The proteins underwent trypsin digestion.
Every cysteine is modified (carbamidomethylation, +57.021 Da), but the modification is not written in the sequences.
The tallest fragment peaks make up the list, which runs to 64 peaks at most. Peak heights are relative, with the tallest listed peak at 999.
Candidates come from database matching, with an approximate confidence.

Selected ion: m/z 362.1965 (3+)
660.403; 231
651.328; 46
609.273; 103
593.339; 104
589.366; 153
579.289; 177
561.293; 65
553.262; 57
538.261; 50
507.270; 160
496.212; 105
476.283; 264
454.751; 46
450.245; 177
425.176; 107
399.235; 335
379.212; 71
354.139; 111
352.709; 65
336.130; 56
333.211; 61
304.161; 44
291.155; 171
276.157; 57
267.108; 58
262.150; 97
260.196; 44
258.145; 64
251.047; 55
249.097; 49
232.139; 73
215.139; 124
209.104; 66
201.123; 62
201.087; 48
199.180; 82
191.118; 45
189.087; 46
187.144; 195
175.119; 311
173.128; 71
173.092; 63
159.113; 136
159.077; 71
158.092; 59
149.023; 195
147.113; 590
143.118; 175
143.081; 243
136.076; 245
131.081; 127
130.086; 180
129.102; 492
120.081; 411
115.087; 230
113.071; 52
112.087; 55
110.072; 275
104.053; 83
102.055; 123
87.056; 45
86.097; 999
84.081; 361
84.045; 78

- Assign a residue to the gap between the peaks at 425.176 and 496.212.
  The step is 71.036; alanine (A) has residue mass 71.037 and matches it.

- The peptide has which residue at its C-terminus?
  That is arginine (R).

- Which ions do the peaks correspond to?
  175.119 → y1 +R
262.150 → y2 +S
476.283 → y4 +LT
589.366 → y5 +I
660.403 → y6 +A
399.235 → y7^2+ +H
507.270 → y9^2+ +SE
159.077 → b2 +AS
425.176 → b4 +EH
496.212 → b5 +A
158.092 → y1-NH3
454.751 → y8-H2O^2+
131.081 → a2
336.130 → internal SEH-H2O
354.139 → internal SEH
84.045 → immonium E-H2O
86.097 → immonium L/I
102.055 → immonium E
110.072 → immonium H
112.087 → immonium R-NH3

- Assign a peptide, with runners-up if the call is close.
  ASEHAILTSR [confident]